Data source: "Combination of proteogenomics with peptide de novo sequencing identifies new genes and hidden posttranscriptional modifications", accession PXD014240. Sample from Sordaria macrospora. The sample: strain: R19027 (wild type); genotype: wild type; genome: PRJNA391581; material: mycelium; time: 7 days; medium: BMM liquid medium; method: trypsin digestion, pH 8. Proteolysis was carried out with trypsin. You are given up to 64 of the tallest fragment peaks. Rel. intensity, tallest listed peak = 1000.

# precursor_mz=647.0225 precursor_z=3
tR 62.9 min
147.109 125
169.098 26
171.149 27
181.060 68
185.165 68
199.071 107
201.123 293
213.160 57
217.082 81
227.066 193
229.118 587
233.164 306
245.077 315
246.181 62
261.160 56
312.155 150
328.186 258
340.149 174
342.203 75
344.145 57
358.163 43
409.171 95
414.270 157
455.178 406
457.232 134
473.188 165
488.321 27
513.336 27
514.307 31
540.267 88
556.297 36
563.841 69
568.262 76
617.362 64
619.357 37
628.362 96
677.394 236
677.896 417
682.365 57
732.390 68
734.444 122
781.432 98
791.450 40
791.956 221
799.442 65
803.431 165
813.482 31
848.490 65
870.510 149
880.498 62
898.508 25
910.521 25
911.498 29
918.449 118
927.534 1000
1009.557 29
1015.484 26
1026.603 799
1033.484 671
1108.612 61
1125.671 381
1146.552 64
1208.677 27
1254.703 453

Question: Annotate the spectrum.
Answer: 246.181: y2 | 414.270: y4 | 513.336: y5 | 813.482: y8 | 870.510: y9 | 927.534: y10 | 1026.603: y11 | 1125.671: y12 | 1254.703: y13 | 677.394: y14 2+ | 791.450: y16 2+ | 245.077: b2 | 358.163: b3 | 473.188: b4 | 910.521: y10-NH3 | 619.357: y13-NH3 2+ | 227.066: b2-H2O | 340.149: b3-H2O | 455.178: b4-H2O | 568.262: b5-H2O | 217.082: a2 | 169.098: PA internal | 185.165: IV-CO internal | 201.123: DI-CO internal | 213.160: IV internal | 229.118: DI internal | 328.186: DIV internal | 342.203: IDI internal | 344.145: DID internal

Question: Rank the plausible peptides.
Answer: EDIDIVEVVGGGSRVPAVK
Confidence: 99%
Likely co-fragmented peptide: FLDDADELLSR, 2+, precursor 647.32. Ions: 261.160: b2 | 488.321: y4 | 617.362: y5 | 732.390: y6 | 918.449: y8